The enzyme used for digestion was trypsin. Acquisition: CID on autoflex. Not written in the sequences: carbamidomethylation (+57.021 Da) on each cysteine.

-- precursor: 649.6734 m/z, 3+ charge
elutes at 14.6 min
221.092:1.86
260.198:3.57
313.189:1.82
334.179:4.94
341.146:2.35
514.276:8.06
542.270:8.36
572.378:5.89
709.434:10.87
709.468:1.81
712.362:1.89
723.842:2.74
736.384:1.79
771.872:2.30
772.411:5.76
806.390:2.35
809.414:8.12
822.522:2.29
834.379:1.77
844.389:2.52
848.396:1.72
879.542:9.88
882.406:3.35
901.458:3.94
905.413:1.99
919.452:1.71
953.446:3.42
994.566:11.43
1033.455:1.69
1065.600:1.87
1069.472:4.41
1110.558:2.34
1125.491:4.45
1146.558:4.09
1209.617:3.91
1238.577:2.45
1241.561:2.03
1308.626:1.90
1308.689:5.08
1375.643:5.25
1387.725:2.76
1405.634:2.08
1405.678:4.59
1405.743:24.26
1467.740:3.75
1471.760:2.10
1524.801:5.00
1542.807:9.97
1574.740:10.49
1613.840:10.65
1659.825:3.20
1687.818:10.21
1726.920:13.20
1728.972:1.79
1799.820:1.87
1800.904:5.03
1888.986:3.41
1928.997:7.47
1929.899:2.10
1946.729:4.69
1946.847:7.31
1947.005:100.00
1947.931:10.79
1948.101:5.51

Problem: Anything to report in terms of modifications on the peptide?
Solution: None to report.

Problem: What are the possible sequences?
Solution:
1) GYIAHPNEADGLHAQLLK (prob. 99%)

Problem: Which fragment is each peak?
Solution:
m/z 1947.01: parent
m/z 1405.74: y13
m/z 1726.92: y16
m/z 994.57: y9
m/z 709.43: y6
m/z 1613.84: y15
m/z 1574.74: b15
m/z 1687.82: b16
m/z 1542.81: y14
m/z 879.54: y8
m/z 542.27: b5
m/z 514.28: a5
m/z 572.38: y5
m/z 1375.64: b13
m/z 1308.69: y12
m/z 1800.90: b17
m/z 1524.80: y14-H2O
m/z 334.18: b3
m/z 1125.49: b11
m/z 260.20: y2
m/z 953.45: b9
m/z 882.41: b8
m/z 1659.83: a16
m/z 1387.73: y13-H2O
m/z 723.84: b14++
m/z 1238.58: b12
m/z 341.15: internal PNE
m/z 822.52: y7
m/z 1065.60: y10
m/z 221.09: b2
m/z 313.19: internal AQL

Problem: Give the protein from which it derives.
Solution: Os01g0178000 protein (P0509B06.2-1, A2ZPW5), residues 243 to 260 (not unique: other genes encoding it, 1).

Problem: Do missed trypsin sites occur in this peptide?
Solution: None were missed.